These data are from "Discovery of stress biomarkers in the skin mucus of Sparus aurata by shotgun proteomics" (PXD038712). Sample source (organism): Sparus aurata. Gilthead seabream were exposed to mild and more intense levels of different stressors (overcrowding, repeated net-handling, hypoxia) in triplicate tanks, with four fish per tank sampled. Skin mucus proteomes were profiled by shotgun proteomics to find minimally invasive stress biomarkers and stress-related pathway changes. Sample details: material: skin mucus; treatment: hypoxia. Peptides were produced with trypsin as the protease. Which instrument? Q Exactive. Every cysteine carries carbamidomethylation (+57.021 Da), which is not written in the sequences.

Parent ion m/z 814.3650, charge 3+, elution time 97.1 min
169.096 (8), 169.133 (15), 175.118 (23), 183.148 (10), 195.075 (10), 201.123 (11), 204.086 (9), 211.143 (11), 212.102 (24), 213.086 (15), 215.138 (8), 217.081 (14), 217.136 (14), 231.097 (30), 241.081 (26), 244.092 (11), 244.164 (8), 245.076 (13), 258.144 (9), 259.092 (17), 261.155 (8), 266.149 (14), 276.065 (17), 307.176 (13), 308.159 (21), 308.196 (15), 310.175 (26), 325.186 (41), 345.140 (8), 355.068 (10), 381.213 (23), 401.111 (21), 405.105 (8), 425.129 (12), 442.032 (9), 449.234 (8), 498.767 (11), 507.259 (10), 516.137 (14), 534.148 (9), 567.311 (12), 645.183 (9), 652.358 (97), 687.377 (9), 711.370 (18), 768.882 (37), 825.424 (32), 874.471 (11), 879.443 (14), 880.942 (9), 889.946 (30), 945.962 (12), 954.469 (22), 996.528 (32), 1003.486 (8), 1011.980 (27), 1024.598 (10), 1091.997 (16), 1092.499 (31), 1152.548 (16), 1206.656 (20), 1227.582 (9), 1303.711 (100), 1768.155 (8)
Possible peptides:
* EECDEELDNEDRNLLSVAYK - almost certain
Theoretical neutral mass: 2440.0700 Da
Bond coverage: 10 of 19
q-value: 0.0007
Protein: 14-3-3 domain-containing protein (ywhaz, A0A671TNW1)
Position in protein: 32-51
Precursor neutral mass: 2440.073 Da
Peptide ends: one end was not made by the enzyme
Residues whose order the peaks leave open: N9-L15, S16-V17, Y19-K20
Explained peaks: 310.175 [y2], 381.213 [y3], 567.311 [y5], 711.370 [y12^2], 768.882 [y13^2], 825.424 [y14^2], 889.946 [y15^2], 954.469 [y16^2], 1011.980 [y17^2], 1091.997 [y18^2], 259.092 [b2], 534.148 [b4], 880.942 [y15-18^2], 945.962 [y16-17^2], 241.081 [b2-18], 401.111 [b3-18], 516.137 [b4-18], 645.183 [b5-18], 231.097 [a2], 258.144 [internal SVA], 405.105 [internal ECD], 1092.499 [y18^2 iso1]